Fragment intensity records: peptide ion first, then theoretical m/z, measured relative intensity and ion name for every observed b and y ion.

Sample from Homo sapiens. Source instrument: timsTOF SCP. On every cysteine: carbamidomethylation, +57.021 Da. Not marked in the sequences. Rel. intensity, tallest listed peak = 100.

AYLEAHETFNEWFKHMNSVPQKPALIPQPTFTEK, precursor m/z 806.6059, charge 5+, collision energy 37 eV
235.108 79% = b2+
276.155 69% = y2+
348.192 47% = b3+
361.690 77% = y6++
377.203 45% = y3+
474.245 84% = y8++
524.271 85% = y4+
548.271 38% = b5+
625.319 50% = y5+
671.374 56% = y12++
685.330 10% = b6+
722.372 100% = y6+
735.422 21% = y13++
814.373 40% = b7+
847.977 63% = y15++
850.430 35% = y7+
915.421 54% = b8+
947.483 72% = y8+
1060.567 10% = y9+
1062.489 53% = b9+
1168.034 60% = b19++
1305.575 24% = b11+

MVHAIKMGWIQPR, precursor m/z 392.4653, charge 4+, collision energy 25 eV
272.172 100% = y2+
368.175 90% = b3+
400.230 75% = y3+
439.212 36% = b4+
513.314 40% = y4+
527.770 40% = b9++
552.296 36% = b5+
699.394 43% = y5+
756.415 39% = y6+

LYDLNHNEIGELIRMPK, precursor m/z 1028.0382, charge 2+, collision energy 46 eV
244.166 69% = y2+
277.155 8% = b2+
392.182 25% = b3+
531.307 22% = y4+
619.309 32% = b5+
644.391 100% = y5+
756.367 18% = b6+
757.475 45% = y6+
943.539 29% = y8+
1056.623 7% = y9+

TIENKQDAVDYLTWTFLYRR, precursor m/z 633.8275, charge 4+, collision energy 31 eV
215.139 29% = b2+
304.187 50% = y4++
344.182 57% = b3+
428.245 57% = y6++
450.725 39% = b8++
500.259 31% = b9++
521.285 42% = y7++
571.809 100% = y8++
586.320 43% = b5+
607.367 27% = y4+
628.351 46% = y9++
695.846 52% = b12++
709.883 48% = y10++
754.436 25% = y5+
767.396 36% = y11++
816.930 36% = y12++
829.405 31% = b7+
852.449 53% = y13++
855.484 15% = y6+
900.442 43% = b8+

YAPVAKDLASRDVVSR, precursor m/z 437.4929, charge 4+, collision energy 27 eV
361.219 29% = y3+
409.728 53% = y7++
445.246 62% = y8++
460.288 27% = y4+
465.258 32% = b9++
501.788 17% = y9++
559.302 61% = y10++
575.315 42% = y5+
623.349 35% = y11++
630.361 14% = b6+
658.868 100% = y12++
708.402 53% = y13++

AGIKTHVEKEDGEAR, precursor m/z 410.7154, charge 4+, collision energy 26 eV
246.156 62% = y2+
375.199 53% = y3+
432.220 50% = y4+
547.247 100% = y5+
635.805 21% = y11++
804.385 47% = y7+

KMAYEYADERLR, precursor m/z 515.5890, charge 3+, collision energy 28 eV
222.656 42% = y3++
287.177 60% = y4++
331.180 11% = b3+
444.304 22% = y3+
461.741 100% = y7++
494.243 16% = b4+
573.347 39% = y4+
607.794 45% = y9++
623.286 28% = b5+
629.282 58% = b10++
643.312 65% = y10++
688.374 20% = y5+
708.832 54% = y11++
759.411 16% = y6+
922.474 12% = y7+
972.413 25% = b8+

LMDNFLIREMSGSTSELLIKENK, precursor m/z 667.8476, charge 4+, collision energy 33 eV
261.156 66% = y2+
316.192 100% = y5++
372.734 74% = y6++
390.198 56% = y3+
429.276 90% = y7++
493.798 54% = y8++
502.273 49% = b8++
518.293 74% = y4+
537.314 42% = y9++
621.270 23% = b5+
631.377 69% = y5+
659.864 44% = y12++
675.831 43% = b11++
703.380 50% = y13++
744.461 33% = y6+
847.438 34% = b7+
857.545 29% = y7+
968.014 36% = y17++
986.588 15% = y8+
1073.620 17% = y9+
1132.582 17% = b9+